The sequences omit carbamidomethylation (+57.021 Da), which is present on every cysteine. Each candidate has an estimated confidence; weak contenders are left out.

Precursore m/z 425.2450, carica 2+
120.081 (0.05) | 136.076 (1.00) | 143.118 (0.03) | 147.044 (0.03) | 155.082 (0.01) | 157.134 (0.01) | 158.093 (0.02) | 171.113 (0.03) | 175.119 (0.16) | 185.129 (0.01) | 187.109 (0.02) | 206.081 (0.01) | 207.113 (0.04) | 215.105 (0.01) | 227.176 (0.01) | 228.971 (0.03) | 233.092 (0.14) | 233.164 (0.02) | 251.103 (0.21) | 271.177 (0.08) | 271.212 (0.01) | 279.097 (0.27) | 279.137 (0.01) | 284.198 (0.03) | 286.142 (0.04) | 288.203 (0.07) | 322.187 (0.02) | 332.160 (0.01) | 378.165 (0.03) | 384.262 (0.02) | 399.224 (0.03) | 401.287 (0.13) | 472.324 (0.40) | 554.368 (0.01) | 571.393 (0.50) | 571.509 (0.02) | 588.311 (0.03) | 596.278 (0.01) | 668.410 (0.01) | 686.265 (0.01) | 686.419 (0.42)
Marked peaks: y1 at 175.119, y2 at 288.203, y3 at 401.287, y4 at 472.324, y5 at 571.393, y6 at 686.419, b2 at 279.097, b3 at 378.165, y1-NH3 at 158.093, y2-NH3 at 271.177, y3-NH3 at 384.262, y5-NH3 at 554.368, y6-H2O at 668.410, a2 at 251.103, int VA-CO at 143.118, int AI-CO at 157.134, int VA at 171.113, int AI at 185.129, int II at 227.176, int VAI at 284.198, int DVA at 286.142, int DVAI at 399.224, immonium Y at 136.076
Peptide: YDVAIIR - confident, 99%
Mods: none | Share of listed intensity explained: 88% | Bond coverage: 6 of 6 | Observed mass: 848.475 Da

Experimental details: Conditions of this sample: organism: Metallosphaera javensis; material: whole cells; treatment: none (host monoculture). Proteins were subjected to digestion with trypsin. These are HCD spectra acquired on Orbitrap Exploris 480.